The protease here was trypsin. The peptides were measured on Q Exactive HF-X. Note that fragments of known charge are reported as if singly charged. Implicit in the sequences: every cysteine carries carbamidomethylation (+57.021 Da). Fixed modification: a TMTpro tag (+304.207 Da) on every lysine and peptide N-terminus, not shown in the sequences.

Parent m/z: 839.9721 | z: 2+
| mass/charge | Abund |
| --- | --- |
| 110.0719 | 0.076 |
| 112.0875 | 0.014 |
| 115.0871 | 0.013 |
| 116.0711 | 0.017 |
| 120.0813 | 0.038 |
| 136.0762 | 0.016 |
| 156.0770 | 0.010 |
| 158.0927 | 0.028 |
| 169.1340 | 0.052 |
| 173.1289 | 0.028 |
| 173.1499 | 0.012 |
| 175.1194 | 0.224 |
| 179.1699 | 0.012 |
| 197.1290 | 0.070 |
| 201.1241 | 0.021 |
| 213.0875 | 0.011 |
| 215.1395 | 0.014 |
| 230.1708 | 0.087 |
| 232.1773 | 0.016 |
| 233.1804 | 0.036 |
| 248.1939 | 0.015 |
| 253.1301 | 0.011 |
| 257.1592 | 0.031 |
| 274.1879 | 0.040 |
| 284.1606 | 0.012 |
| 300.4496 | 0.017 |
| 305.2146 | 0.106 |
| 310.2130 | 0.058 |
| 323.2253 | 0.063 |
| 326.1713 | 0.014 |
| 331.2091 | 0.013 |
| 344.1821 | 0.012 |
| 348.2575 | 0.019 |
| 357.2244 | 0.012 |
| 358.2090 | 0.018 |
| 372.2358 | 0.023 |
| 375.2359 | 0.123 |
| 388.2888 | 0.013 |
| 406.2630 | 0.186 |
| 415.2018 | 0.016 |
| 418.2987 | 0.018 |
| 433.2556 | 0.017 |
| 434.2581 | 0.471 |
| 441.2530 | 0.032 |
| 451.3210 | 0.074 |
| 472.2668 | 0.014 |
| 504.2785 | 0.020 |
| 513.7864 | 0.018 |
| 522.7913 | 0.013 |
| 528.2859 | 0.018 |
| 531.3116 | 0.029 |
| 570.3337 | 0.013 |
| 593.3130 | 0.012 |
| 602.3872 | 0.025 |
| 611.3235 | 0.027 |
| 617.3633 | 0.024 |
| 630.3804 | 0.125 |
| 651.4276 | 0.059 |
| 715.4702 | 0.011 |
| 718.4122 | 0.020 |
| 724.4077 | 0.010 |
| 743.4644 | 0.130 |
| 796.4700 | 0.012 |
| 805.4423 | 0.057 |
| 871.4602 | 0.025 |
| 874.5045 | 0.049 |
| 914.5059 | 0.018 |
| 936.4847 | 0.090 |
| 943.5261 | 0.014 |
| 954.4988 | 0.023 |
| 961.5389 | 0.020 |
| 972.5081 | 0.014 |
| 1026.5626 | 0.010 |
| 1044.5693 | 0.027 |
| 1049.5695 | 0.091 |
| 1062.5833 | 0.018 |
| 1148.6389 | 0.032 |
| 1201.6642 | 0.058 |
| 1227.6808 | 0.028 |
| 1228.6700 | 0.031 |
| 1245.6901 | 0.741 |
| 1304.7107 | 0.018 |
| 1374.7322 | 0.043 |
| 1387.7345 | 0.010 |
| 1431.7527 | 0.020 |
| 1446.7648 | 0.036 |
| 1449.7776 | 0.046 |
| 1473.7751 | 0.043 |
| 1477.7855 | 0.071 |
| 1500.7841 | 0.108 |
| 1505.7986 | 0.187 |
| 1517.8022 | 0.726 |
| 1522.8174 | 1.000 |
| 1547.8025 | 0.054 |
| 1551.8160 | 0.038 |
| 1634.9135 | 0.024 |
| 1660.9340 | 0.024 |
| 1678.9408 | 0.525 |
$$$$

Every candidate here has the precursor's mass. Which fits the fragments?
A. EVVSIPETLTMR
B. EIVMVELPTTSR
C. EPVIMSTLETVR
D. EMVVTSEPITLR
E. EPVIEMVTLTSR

EPVIMSTLETVR (C). Matched b and y ion counts: 3 for A, 3 for B, 19 for C, 3 for D and 9 for E.

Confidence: confident
Explained peaks:
y1+	175.1194
y2+	274.1879
y3+	375.2359
y4+	504.2785
y5+	617.3633
y6+	718.4122
y7+	805.4423
y8+	936.4847
y9+	1049.5695
y10+	1148.6389
y11+	1245.6901
b1+	434.2581
b2+	531.3116
b3+	630.3804
b4+	743.4644
b5+	874.5045
b6+	961.5389
b7+	1062.5833
b9+	1304.7107
y1-NH3+	158.0927
y2-NH3+	257.1592
y3-H2O+	357.2244
y3-NH3+	358.2090
y11-H2O+	1227.6808
y11-NH3+	1228.6700
b6-H2O+	943.5261
b7-H2O+	1044.5693
a1+	406.2630
a3+	602.3872
a4+	715.4702
precursor+	1678.9408
int(PVI)	310.2130
int(TLE-H2O)	326.1713
int(TLE)	344.1821
int(PVIM)	441.2530
int(PVIMS)	528.2859
imm. R-NH3	112.0875
tag ion	305.2146